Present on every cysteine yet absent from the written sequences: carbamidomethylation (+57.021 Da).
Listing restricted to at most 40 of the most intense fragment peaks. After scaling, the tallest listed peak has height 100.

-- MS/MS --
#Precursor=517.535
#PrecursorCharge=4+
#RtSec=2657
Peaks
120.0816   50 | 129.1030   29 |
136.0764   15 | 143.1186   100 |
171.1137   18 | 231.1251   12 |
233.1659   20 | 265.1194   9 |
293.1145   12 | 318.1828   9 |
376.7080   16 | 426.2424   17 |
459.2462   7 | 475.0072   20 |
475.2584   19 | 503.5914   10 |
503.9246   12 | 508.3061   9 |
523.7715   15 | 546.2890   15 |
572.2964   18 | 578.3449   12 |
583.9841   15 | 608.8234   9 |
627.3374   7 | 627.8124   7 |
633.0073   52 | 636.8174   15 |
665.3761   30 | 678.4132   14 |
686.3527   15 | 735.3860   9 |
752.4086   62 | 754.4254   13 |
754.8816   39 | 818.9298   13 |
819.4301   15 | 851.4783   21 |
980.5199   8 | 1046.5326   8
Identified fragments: 120.0816 -> imm. F; 129.1030 -> y1-H2O; 136.0764 -> imm. Y; 143.1186 -> a2; 171.1137 -> b2; 265.1194 -> internal EY-CO; 293.1145 -> internal EY; 318.1828 -> b3; 376.7080 -> y6²⁺; 426.2424 -> y7²⁺; 475.0072 -> y15⁴⁺; 475.2584 -> y15⁴⁺ iso1; 503.5914 -> y12³⁺; 503.9246 -> y12³⁺ iso1; 546.2890 -> y13³⁺; 572.2964 -> y9²⁺; 578.3449 -> y4; 583.9841 -> y14³⁺; 608.8234 -> b10²⁺; 627.8124 -> y10-H2O²⁺; 633.0073 -> y15³⁺; 636.8174 -> y10²⁺; 665.3761 -> y5; 678.4132 -> b6-H2O; 686.3527 -> y11²⁺; 735.3860 -> y6-NH3; 752.4086 -> y6; 754.8816 -> y12²⁺; 818.9298 -> y13²⁺; 819.4301 -> y13²⁺ iso1; 851.4783 -> y7; 980.5199 -> y8
Putative peptide: GLFLKHVEYEVSSQRFK
Probability: 0.99
PTMs: none
Molecular formula: C96H147N25O26
Monoisotopic mass: 2066.0949 Da
Bond coverage: 12 of 16
Order taken from the database: G1-L2, Q14-K17

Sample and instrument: The sample derives from Homo sapiens. Peptides were generated by digestion with trypsin. The fragmentation method was HCD.